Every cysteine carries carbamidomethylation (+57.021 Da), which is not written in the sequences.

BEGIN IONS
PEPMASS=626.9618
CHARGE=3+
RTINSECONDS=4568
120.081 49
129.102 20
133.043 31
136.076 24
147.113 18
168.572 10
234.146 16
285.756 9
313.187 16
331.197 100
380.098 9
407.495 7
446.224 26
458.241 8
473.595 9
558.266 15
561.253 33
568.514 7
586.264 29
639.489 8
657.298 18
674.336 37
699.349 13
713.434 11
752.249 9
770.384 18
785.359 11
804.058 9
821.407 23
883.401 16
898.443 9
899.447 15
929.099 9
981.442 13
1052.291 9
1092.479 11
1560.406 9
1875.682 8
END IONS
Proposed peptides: {"LGDYHLAQCFIDDPSK": "99%"}
PTMs: only the fixed ones
Elemental formula: C83H123N21O27S
Precursor mass error: +0.9 ppm
Explained intensity: 75%
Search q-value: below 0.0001
Precursor neutral mass: 1877.864 Da
Order taken from the database: G2-H5
Annotated peaks:
147.11 y1
234.15 y2
331.20 y3
446.22 y4
561.25 y5
674.34 y6
821.41 y7
981.44 y8
883.40 y15++
586.26 b5
699.35 b6
770.38 b7
898.44 b8
129.10 y1-H2O
313.19 y3-H2O
1092.48 y9-NH3
558.27 a5
120.08 F immonium
133.04 C(cam) immonium
136.08 Y immonium

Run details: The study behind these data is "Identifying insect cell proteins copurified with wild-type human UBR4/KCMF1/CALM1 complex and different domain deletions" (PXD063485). Organism(s): Trichoplusia ni. Sample conditions: strain: High Five cells; material: purified recombinant human UBR4/KCMF1/CALM1 complex with copurified insect proteins; extract: HisTrap affinity and size-exclusion purification. Enzymatic digestion was performed using trypsin. Peptides were fragmented with HCD and the spectra were recorded on Orbitrap Exploris 480.